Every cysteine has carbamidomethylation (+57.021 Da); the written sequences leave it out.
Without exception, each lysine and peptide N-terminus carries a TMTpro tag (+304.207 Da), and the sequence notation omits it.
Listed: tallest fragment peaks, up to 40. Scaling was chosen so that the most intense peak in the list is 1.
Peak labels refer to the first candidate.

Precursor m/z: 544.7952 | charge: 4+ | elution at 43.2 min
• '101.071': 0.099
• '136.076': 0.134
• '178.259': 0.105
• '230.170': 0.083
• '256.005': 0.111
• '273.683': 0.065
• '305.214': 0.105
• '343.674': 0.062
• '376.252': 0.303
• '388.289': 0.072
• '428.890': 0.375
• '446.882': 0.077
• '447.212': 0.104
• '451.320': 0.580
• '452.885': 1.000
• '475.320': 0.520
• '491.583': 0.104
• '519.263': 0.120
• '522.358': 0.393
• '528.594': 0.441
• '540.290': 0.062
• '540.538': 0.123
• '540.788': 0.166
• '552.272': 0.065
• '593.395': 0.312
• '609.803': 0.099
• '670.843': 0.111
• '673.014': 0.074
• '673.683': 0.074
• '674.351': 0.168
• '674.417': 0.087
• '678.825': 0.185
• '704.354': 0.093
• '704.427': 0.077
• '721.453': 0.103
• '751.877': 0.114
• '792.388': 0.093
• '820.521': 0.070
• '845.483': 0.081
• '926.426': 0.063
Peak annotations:
101.07: imm(Q)
305.21: intact tag
376.25: b1
451.32: y1
475.32: b2
522.36: y2
540.29: precursor-H2O^4+
540.54: precursor-NH3^4+
540.79: precursor-NH3^4+ isotope
593.40: y3
609.80: y9^2+
674.42: b4
704.43: y4-NH3
721.45: y4
751.88: y12^2+
820.52: y5
845.48: b6
Best match: AVAQGNLSSADVQAAK with a calcium ion in place of two protons (+37.947 Da); the site is not settled, probability 0.90

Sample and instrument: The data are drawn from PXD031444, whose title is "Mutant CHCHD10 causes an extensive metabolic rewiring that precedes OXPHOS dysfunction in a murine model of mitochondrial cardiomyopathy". The sample comes from Mus musculus. Sample details: material: heart. Protein cleavage by trypsin. Instrument = Orbitrap Fusion Lumos; fragmentation = HCD.